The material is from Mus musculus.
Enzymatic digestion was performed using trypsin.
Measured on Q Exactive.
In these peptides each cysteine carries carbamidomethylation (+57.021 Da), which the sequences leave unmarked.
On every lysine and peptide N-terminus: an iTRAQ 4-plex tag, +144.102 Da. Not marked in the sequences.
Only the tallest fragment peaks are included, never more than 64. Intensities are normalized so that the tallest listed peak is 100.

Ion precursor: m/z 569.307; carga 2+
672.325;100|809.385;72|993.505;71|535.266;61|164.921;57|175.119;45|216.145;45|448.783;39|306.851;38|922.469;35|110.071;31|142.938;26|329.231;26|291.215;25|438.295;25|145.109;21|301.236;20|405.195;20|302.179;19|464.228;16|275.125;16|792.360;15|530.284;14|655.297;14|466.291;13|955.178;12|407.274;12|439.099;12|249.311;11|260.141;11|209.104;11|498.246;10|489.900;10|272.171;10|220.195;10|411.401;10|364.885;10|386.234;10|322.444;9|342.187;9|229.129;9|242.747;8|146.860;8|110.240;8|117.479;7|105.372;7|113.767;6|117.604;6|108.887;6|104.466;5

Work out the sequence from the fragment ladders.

Since the precursor at m/z 569.307 has charge 2+, its neutral mass is 1136.599 Da.

In the y series, reading runs from the C-terminus and begins at water plus a proton (19.018):
y1 175.119: +156.101 = R
y ion 464.228: +289.109 = residues left unassigned
y ion 535.266: +71.038 = A
y ion 672.325: +137.059 = H
y ion 809.385: +137.060 = H
y ion 922.469: +113.084 = L/I
Taking the last y ion from MH+ leaves 215.14 = A with the terminal +144.10

b series, N-terminal residue first, counted from a proton (1.007):
b1 216.145: +215.138 = A with the terminal +144.10
b2 329.231: +113.086 = L/I
b3 466.291: +137.060 = H

From these steps alone: ALHHA[289.109]R. Mass does not tell L from I, so L stands for either.

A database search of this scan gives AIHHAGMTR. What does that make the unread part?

289.109 Da is GMT, whose residues add up to 289.110.
Total: 1136.599 Da calculated, 1136.599 Da from the precursor.

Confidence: 99%
Fragment assignments:
175.119 → y_1
464.228 → y_4
535.266 → y_5
672.325 → y_6
809.385 → y_7
405.195 → y_7++
922.469 → y_8
216.145 → b_1
329.231 → b_2
466.291 → b_3
302.179 → b_4++
655.297 → y_6-NH3
792.360 → y_7-NH3
301.236 → a_2
438.295 → a_3
209.104 → int(HA)
275.125 → int(HH)
110.071 → Imm-H
145.109 → tag ion